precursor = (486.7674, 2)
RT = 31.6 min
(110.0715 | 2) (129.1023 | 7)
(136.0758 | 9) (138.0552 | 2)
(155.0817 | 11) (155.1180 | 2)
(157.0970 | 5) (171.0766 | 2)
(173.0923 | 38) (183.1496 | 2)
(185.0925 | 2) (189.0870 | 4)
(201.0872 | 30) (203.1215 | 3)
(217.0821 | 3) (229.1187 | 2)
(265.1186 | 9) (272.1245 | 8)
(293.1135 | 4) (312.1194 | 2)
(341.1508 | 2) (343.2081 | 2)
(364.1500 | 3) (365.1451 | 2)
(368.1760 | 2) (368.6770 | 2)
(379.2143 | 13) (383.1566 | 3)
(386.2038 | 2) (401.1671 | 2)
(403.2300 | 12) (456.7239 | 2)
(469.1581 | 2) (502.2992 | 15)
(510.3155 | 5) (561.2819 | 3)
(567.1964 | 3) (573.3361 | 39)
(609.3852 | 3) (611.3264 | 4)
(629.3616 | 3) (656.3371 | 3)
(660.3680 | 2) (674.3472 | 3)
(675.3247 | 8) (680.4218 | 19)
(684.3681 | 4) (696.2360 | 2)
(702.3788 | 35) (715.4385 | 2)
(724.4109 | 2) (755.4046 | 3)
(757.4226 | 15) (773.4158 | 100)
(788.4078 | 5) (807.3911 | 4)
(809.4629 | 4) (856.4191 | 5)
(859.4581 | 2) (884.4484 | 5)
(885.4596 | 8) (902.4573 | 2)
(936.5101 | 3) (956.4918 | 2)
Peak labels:
mz,ion
510.3155,y4
609.3852,y5 +V
680.4218,y6 +A
809.4629,y7 +E
293.1135,b2 +YE
364.1500,b3 +A
265.1186,a2
110.0715,H immonium
136.0758,Y immonium
Plausible peptides:
- YEAVVRHV	fairly confident
Mods: none
Formula: C44H69N13O12
Calculated monoisotopic mass: 971.5189 Da
Precursor mass error: +1.4 ppm
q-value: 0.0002
Protein match: Tyrosine-protein phosphatase non-receptor type 23 (PTPN23, Q9H3S7)
Position in protein: 1446-1453
Taxon: Homo sapiens
Likely co-fragmented peptide: AEAEAVREV, charge 2, m/z 487.25; its peaks: b2 201.0872, b3 272.1245, b4 401.1671, y3 403.2300, y4 502.2992, y5 573.3361, y6 702.3788, y7 773.4158, b8 856.4191, y8 902.4573

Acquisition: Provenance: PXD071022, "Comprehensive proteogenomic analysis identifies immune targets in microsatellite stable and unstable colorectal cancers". Biological source: Homo sapiens. Sample conditions: material: primary tumor tissue (large intestine); clinical group: mucinous adenocarcinoma; extract: HLA class I peptides (W6/32 immunoprecipitation). Undigested sample; no protease applied. The measurements were made on Orbitrap Ascend.